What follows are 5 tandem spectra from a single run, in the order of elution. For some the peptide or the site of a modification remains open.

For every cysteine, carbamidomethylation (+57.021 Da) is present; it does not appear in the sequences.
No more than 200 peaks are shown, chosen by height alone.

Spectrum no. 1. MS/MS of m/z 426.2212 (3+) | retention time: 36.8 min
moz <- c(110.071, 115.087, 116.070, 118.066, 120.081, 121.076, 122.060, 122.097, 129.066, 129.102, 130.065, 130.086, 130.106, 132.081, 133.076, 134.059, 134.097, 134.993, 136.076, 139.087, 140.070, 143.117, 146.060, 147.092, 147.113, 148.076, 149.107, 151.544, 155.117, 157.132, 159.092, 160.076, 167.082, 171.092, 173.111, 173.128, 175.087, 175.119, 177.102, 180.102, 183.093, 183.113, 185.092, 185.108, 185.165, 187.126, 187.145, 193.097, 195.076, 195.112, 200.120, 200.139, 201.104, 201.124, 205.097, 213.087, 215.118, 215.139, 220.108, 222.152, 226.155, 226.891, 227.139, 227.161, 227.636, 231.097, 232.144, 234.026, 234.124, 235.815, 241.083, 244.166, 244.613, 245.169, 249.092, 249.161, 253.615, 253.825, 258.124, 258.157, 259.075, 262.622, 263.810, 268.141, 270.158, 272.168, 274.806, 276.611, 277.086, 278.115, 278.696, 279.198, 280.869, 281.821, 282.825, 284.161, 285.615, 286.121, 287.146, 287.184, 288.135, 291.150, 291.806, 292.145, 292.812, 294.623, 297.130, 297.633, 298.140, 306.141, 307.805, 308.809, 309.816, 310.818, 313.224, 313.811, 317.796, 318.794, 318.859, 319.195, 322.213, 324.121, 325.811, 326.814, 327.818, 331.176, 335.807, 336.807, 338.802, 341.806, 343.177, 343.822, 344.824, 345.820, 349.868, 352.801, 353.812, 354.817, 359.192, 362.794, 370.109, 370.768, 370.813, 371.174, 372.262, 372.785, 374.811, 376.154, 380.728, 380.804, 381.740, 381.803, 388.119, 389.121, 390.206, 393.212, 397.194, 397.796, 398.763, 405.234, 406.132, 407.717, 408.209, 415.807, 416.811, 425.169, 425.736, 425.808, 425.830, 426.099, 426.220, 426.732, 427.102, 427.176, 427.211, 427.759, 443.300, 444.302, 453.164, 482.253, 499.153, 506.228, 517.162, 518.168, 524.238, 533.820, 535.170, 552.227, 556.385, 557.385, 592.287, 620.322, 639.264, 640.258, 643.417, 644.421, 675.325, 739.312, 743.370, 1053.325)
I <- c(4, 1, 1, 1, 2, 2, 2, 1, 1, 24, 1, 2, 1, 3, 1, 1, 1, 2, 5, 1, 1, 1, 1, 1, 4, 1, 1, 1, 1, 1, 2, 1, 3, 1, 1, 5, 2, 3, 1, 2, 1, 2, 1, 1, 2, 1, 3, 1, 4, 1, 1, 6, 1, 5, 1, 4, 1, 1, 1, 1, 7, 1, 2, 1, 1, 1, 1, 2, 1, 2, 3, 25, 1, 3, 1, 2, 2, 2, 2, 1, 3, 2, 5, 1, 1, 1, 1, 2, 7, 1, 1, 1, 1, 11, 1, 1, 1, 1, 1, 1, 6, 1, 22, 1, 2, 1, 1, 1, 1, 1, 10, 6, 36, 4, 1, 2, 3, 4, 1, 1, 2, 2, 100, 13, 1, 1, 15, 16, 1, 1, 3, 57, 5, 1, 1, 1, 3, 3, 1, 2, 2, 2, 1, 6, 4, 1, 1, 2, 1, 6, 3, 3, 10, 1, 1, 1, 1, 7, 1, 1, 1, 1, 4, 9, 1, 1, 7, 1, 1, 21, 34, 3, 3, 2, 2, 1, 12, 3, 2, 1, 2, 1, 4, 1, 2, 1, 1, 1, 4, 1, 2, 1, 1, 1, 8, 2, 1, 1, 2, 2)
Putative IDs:
#1 EEM(ox)EVSLAKPK [90%]
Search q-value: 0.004
Peak annotations:
m/z 426.220: prec^3
m/z 244.166: y2
m/z 129.102: y1-H2O
m/z 443.300: y4
m/z 388.119: b3-H2O
m/z 643.417: y6
m/z 226.155: y2-H2O
m/z 147.113: y1
m/z 372.262: y3
m/z 556.385: y5
m/z 517.162: b4-H2O
m/z 245.169: y2 M+1
m/z 241.083: b2-H2O
m/z 444.302: y4 M+1
m/z 644.421: y6 M+1
m/z 227.139: y2-NH3
m/z 130.086: y1-NH3
m/z 322.213: y6^2
m/z 389.121: b3-H2O M+1
m/z 130.106: y1-H2O M+1
m/z 278.696: y5^2
m/z 231.097: a2
m/z 406.132: b3
m/z 222.152: y4^2
m/z 557.385: y5 M+1
m/z 227.161: y2-H2O M+1
m/z 535.170: b4
m/z 518.168: b4-H2O M+1
m/z 279.198: y5^2 M+1

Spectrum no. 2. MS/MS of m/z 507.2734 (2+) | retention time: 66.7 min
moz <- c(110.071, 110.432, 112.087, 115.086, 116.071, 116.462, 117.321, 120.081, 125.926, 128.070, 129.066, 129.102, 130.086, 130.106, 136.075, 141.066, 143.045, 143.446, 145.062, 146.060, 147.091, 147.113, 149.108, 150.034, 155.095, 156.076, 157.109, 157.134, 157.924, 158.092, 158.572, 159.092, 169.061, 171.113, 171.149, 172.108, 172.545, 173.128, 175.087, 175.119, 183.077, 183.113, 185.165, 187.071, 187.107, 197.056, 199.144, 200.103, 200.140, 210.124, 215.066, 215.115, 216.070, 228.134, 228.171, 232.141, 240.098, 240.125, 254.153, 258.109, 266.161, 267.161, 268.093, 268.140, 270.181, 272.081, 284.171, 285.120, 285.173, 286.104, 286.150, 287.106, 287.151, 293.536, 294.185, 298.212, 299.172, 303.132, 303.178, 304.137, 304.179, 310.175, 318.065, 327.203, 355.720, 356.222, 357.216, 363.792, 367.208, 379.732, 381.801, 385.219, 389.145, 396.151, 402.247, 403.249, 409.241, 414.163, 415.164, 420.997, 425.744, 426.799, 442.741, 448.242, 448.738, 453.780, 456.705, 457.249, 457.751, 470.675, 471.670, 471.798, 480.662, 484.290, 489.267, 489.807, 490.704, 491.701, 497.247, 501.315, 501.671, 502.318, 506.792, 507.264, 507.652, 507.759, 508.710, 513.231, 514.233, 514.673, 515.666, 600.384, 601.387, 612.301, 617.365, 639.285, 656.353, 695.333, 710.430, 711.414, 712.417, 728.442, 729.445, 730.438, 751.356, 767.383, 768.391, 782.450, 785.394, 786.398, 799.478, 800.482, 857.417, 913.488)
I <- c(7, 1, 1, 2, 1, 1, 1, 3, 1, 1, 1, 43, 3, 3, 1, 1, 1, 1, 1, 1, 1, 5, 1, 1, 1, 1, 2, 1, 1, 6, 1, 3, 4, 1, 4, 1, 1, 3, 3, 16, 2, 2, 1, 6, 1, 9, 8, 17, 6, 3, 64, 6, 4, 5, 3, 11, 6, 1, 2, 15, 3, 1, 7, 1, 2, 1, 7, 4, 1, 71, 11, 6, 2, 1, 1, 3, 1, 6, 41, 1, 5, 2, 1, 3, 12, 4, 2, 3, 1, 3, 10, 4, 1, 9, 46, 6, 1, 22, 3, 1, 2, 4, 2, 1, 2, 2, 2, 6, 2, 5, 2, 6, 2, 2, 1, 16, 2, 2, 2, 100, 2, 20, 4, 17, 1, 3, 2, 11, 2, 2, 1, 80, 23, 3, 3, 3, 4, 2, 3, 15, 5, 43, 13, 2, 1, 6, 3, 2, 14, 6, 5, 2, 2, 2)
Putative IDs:
#1 (fo)-DAAQVVVAGR [80%]
Peak annotations:
m/z 501.315: y5
m/z 600.384: y6
m/z 286.104: b3
m/z 215.066: b2
m/z 402.247: y4
m/z 728.442: y7
m/z 303.178: y3
m/z 601.387: y6 M+1
m/z 414.163: b4
m/z 502.318: y5 M+1
m/z 200.103: AQ internal
m/z 175.119: y1
m/z 711.414: y7-NH3
m/z 258.109: a3
m/z 729.445: y7 M+1
m/z 513.231: b5
m/z 232.141: y2
m/z 286.150: y3-NH3
m/z 396.151: b4-H2O
m/z 197.056: b2-H2O
m/z 199.144: VV internal
m/z 268.093: b3-H2O
m/z 187.071: a2
m/z 403.249: y4 M+1
m/z 215.115: y2-NH3
m/z 200.140: QV-CO internal
m/z 287.106: b3 M+1
m/z 158.092: y1-NH3
m/z 799.478: y8
m/z 228.134: QV internal
m/z 712.417: y7-NH3 M+1
m/z 304.179: y3 M+1
m/z 216.070: b2 M+1
m/z 171.149: VV-CO internal
m/z 385.219: y4-NH3
m/z 415.164: b4 M+1
m/z 327.203: QVV internal
m/z 298.212: VVV internal
m/z 612.301: b6
m/z 157.109: y1-H2O
m/z 514.233: b5 M+1
m/z 484.290: y5-NH3
m/z 287.151: y3-NH3 M+1
m/z 782.450: y8-NH3
m/z 800.482: y8 M+1
m/z 270.181: VVA internal
m/z 172.108: AQ-CO internal
m/z 129.066: AG internal
m/z 112.087: imm(R-NH3)
m/z 299.172: AQV internal
m/z 171.113: VA internal

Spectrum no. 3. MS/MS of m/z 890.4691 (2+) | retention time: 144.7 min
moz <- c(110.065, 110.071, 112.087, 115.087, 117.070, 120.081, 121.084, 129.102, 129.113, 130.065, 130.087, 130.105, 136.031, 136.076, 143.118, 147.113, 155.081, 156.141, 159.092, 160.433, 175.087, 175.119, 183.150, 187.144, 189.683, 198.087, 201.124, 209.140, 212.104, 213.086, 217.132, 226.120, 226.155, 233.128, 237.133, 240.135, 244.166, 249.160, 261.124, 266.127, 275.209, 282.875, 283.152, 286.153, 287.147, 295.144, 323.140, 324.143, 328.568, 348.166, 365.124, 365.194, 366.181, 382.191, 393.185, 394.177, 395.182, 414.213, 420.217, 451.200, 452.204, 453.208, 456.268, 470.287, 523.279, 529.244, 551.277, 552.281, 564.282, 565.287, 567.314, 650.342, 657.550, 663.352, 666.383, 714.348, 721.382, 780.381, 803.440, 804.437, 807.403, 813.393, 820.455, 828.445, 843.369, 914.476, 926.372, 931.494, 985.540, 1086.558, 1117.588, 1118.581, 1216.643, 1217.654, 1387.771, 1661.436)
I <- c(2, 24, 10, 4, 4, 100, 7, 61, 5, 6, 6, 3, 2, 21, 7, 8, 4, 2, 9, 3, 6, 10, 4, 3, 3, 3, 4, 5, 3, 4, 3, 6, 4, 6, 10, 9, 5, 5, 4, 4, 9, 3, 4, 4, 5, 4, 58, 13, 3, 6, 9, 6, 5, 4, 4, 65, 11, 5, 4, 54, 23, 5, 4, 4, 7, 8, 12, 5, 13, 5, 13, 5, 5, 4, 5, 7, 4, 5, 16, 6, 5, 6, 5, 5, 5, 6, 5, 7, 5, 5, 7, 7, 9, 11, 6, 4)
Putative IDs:
#1 (fo)-FFAGIVWQHVYEKK [90%]
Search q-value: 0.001
Peak annotations:
m/z 120.081: imm(F)
m/z 394.177: b3
m/z 129.102: y1-H2O
m/z 323.140: b2
m/z 451.200: b4
m/z 110.071: imm(H)
m/z 452.204: WQH internal
m/z 136.076: imm(Y)
m/z 803.440: y6
m/z 324.143: b2 M+1
m/z 564.282: b5
m/z 567.314: y4
m/z 551.277: VWQH internal
m/z 395.182: b3 M+1
m/z 1217.654: y9 M+1
m/z 237.133: HV internal
m/z 275.209: y2
m/z 159.092: imm(W)
m/z 1216.643: y9
m/z 529.244: HVYE internal
m/z 147.113: y1
m/z 121.084: imm(F) M+1
m/z 1117.588: y8
m/z 931.494: y7
m/z 914.476: y7-NH3
m/z 130.087: y1-NH3
m/z 804.437: y6 M+1
m/z 365.194: QHV internal
m/z 552.281: VWQH internal M+1
m/z 565.287: b5 M+1
m/z 414.213: VWQ internal
m/z 666.383: y5
m/z 209.140: HV-CO internal
m/z 453.208: WQH internal M+1
m/z 366.181: a3
m/z 663.352: b6
m/z 266.127: QH internal
m/z 295.144: a2
m/z 286.153: VW internal

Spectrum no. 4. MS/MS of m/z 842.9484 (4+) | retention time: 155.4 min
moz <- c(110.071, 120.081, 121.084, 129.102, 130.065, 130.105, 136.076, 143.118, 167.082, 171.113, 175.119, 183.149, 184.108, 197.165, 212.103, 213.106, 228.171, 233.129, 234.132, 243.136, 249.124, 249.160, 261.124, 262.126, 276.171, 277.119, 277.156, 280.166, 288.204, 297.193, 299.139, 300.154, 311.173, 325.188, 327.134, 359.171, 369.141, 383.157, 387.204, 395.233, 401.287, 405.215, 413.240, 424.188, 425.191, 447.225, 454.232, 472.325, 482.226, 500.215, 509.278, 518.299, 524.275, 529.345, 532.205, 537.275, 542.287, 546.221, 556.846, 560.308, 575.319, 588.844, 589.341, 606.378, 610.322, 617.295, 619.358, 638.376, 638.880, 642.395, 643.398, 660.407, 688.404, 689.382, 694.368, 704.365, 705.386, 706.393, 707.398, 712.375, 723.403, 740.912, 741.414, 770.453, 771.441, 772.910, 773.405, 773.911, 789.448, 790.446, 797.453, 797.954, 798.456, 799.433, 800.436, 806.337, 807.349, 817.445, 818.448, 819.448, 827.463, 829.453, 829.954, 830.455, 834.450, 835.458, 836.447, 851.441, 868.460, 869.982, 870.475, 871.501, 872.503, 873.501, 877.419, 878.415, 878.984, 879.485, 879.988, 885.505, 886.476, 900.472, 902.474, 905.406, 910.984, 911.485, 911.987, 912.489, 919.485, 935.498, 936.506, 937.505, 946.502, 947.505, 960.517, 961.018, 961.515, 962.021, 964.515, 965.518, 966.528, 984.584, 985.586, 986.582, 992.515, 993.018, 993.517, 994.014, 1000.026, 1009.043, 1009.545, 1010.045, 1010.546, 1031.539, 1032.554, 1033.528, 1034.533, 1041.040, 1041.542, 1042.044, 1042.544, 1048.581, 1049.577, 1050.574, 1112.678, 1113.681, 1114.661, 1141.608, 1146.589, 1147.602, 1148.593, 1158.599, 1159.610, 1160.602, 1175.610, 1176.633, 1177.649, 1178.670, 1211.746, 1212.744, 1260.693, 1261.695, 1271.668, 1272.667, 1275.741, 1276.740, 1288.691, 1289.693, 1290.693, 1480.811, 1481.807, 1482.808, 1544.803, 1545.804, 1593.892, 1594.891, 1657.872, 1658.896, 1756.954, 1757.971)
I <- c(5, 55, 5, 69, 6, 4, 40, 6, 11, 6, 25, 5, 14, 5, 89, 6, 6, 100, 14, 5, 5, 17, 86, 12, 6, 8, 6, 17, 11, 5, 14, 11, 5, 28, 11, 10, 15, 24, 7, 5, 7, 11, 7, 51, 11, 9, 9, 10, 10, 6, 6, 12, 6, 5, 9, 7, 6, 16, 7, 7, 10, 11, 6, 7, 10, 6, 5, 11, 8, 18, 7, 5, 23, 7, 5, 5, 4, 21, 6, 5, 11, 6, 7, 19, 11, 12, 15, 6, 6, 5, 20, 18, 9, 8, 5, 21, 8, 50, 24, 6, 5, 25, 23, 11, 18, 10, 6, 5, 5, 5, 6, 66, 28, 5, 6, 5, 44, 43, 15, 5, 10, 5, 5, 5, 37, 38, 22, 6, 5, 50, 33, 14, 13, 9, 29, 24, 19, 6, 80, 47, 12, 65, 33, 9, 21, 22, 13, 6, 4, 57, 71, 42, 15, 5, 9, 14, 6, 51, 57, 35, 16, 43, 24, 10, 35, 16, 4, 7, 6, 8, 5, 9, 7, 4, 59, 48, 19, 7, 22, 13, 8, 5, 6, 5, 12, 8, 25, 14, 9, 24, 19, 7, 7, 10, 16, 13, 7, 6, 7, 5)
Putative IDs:
#1 KFELGLEFPNLPYYID(-h2o)GDVKLTQSM(ox)AIIR [45%]
#2 KFELGLEFPNLPYYIDGD(-h2o)VKLTQSM(ox)AIIR [45%]
Peak annotations, assuming the first:
m/z 964.515: b8
m/z 1009.545: y18-CH4SO^2 M+1
m/z 871.501: y8-CH4SO
m/z 984.584: y9-CH4SO
m/z 1175.610: b10
m/z 1009.043: y18-CH4SO^2
m/z 1041.542: y18^2 M+1
m/z 120.081: imm(F)
m/z 424.188: PYY internal
m/z 1041.040: y18^2
m/z 817.445: b7
m/z 935.498: y8
m/z 965.518: b8 M+1
m/z 878.984: y16-CH4SO^2
m/z 879.485: y16-CH4SO^2 M+1
m/z 1048.581: y9
m/z 1010.045: y18-CH4SO^2 M+2
m/z 136.076: imm(Y)
m/z 911.485: y16^2 M+1
m/z 910.984: y16^2
m/z 1042.044: y18^2 M+2
m/z 1112.678: y10-CH4SO
m/z 936.506: y8 M+1
m/z 985.586: y9-CH4SO M+1
m/z 960.517: y17-CH4SO^2
m/z 325.188: PNL internal
m/z 872.503: y8-CH4SO M+1
m/z 175.119: y1
m/z 829.453: y15^2
m/z 1288.691: b11
m/z 1049.577: y9 M+1
m/z 961.018: y17-CH4SO^2 M+1
m/z 1480.811: y14-CH4SO
m/z 818.448: b7 M+1
m/z 383.157: ID(-h2o)GD internal
m/z 688.404: b6
m/z 829.954: y15^2 M+1
m/z 1211.746: y11-CH4SO
m/z 911.987: y16^2 M+2
m/z 993.018: y17^2 M+1
m/z 992.515: y17^2
m/z 706.393: y6
m/z 797.453: y15-CH4SO^2
m/z 1481.807: y14-CH4SO M+1
m/z 961.515: y17-CH4SO^2 M+2
m/z 770.453: y7-CH4SO
m/z 797.954: y15-CH4SO^2 M+1
m/z 642.395: y6-CH4SO
m/z 834.450: y7
m/z 1113.681: y10-CH4SO M+1
m/z 1593.892: y15-CH4SO
m/z 1042.544: y18^2 M+3
m/z 369.141: D(-h2o)GDV internal
m/z 879.988: y16-CH4SO^2 M+2
m/z 1010.546: y18-CH4SO^2 M+3
m/z 937.505: y8 M+2
m/z 1289.693: b11 M+1
m/z 1212.744: y11-CH4SO M+1
m/z 946.502: b8-H2O
m/z 993.517: y17^2 M+2
m/z 1594.891: y15-CH4SO M+1
m/z 966.528: b8 M+2
m/z 518.299: b4
m/z 1275.741: y11
m/z 772.910: y14^2
m/z 830.455: y15^2 M+2
m/z 288.204: y2
m/z 425.191: PYY internal M+1
m/z 300.154: ELG internal
m/z 405.215: b3
m/z 588.844: y10^2
m/z 638.376: y11^2
m/z 575.319: b5
m/z 1050.574: y9 M+2
m/z 1545.804: y14 M+1
m/z 835.458: y7 M+1
m/z 472.325: y4
m/z 359.171: FPN internal
m/z 947.505: b8-H2O M+1
m/z 447.225: FELG internal
m/z 1290.693: b11 M+2
m/z 986.582: y9-CH4SO M+2
m/z 798.456: y15-CH4SO^2 M+2
m/z 799.433: b7-H2O
m/z 638.880: y11^2 M+1
m/z 1276.740: y11 M+1
m/z 1260.693: a11
m/z 741.414: y14-CH4SO^2 M+1
m/z 643.398: y6-CH4SO M+1
m/z 1482.808: y14-CH4SO M+2
m/z 1756.954: y16-CH4SO
m/z 556.846: y10-CH4SO^2
m/z 387.204: b3-H2O
m/z 537.275: LPYY internal
m/z 401.287: y3
m/z 1544.803: y14
m/z 606.378: y11-CH4SO^2
m/z 413.240: ELGL internal
m/z 912.489: y16^2 M+3
m/z 276.171: b2
m/z 740.912: y14-CH4SO^2
m/z 707.398: y6 M+1
m/z 1271.668: b11-NH3
m/z 994.014: y17^2 M+3
m/z 789.448: a7
m/z 589.341: y10^2 M+1
m/z 962.021: y17-CH4SO^2 M+3
m/z 819.448: b7 M+2
m/z 694.368: y18^3
m/z 121.084: imm(F) M+1
m/z 902.474: y16-NH3^2
m/z 800.436: b7-H2O M+1
m/z 790.446: a7 M+1
m/z 1261.695: a11 M+1
m/z 851.441: y22^3
m/z 619.358: y5
m/z 660.407: a6
m/z 873.501: y8-CH4SO M+2
m/z 1272.667: b11-NH3 M+1
m/z 1757.971: y16-CH4SO M+1

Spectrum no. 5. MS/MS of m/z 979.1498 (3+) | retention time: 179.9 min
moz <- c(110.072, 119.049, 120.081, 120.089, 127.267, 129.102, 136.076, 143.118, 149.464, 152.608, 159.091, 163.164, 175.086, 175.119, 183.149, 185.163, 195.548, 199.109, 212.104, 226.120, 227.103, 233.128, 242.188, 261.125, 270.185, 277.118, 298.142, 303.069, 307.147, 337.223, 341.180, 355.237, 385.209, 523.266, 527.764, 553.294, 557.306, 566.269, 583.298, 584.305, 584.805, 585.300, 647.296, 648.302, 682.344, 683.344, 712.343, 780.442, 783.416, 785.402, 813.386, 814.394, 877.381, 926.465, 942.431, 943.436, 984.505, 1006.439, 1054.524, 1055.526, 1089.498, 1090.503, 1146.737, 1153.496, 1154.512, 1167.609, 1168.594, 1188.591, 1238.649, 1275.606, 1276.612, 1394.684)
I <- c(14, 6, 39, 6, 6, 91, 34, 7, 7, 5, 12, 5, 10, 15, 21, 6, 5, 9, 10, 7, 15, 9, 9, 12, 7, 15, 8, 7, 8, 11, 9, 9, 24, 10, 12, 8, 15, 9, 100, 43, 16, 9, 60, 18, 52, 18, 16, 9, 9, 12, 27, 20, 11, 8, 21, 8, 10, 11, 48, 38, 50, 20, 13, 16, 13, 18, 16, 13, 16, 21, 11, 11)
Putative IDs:
#1 K(fo)LDPAEPFAGLASSALSVFETEPGGGGM(ox)R [20%]
#2 (fo)-KLDPAEPFAGLASSALSVFETEPGGGGM(ox)R [5%]
Peak annotations, assuming the first:
m/z 583.298: y7-CH4SO
m/z 129.102: a1
m/z 647.296: y7
m/z 682.344: b6
m/z 1089.498: y11-CH4SO
m/z 1054.524: b10
m/z 584.305: y7-CH4SO M+1
m/z 120.081: imm(F)
m/z 1055.526: b10 M+1
m/z 813.386: y9-CH4SO
m/z 385.209: b3
m/z 942.431: y10-CH4SO
m/z 1275.606: y13-CH4SO
m/z 1090.503: y11-CH4SO M+1
m/z 814.394: y9-CH4SO M+1
m/z 683.344: b6 M+1
m/z 648.302: y7 M+1
m/z 1167.609: b11
m/z 1153.496: y11
m/z 712.343: y8-CH4SO
m/z 1238.649: b12
m/z 227.103: EP internal
m/z 277.118: FE internal
m/z 557.306: PFAGLA internal
m/z 175.119: y1
m/z 527.764: b10^2
m/z 1276.612: y13-CH4SO M+1
m/z 877.381: y9
m/z 1006.439: y10
m/z 212.104: PGG internal
m/z 242.188: a2
m/z 199.109: EP-CO internal
m/z 298.142: PAE internal
m/z 926.465: b8
m/z 553.294: b5
m/z 943.436: y10-CH4SO M+1
m/z 270.185: b2

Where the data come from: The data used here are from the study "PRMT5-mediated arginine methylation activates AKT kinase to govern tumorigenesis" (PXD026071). The sample was obtained from Homo sapiens. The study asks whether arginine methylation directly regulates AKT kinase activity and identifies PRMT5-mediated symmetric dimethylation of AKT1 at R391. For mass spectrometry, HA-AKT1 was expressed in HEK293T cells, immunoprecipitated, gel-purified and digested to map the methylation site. Sample conditions: strain: HEK293T; material: cells; genotype: HA-AKT1 overexpression; time: 48 h post transfection; extract: HA immunoprecipitation, AKT1 gel band. Proteins were proteolysed with trypsin. Run on Orbitrap Fusion Lumos, fragmented with HCD.